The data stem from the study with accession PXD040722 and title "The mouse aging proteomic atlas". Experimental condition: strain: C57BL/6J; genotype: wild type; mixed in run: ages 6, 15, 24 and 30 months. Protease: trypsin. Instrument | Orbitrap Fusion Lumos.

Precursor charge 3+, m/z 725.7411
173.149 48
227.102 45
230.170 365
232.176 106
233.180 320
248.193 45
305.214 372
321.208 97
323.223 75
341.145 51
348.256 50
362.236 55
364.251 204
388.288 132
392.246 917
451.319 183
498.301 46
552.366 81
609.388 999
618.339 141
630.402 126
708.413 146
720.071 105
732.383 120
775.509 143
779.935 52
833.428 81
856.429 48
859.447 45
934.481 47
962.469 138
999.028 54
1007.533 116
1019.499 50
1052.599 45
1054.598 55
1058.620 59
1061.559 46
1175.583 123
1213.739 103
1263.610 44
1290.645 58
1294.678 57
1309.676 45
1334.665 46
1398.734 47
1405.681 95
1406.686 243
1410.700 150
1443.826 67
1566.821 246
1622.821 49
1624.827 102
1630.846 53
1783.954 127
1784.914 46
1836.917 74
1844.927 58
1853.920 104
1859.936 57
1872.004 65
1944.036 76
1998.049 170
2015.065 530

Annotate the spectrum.
227.102: PE internal
305.214: whole tag
341.145: PEN internal
364.251: a1+
392.246: b1+
451.319: y1+
552.366: y2+
609.388: y3+
618.339: b3+
732.383: b4+
833.428: b5+
934.481: a6+
962.469: b6+
1019.499: b7+
1213.739: y6+
1443.826: y8+
1566.821: b9+
1783.954: y11+

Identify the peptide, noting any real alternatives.
(tmtpro)-SPENTEGK(tmtpro)DGTK(tmtpro) (99%)

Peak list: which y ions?
y1, y2, y3, y6, y8 and y11.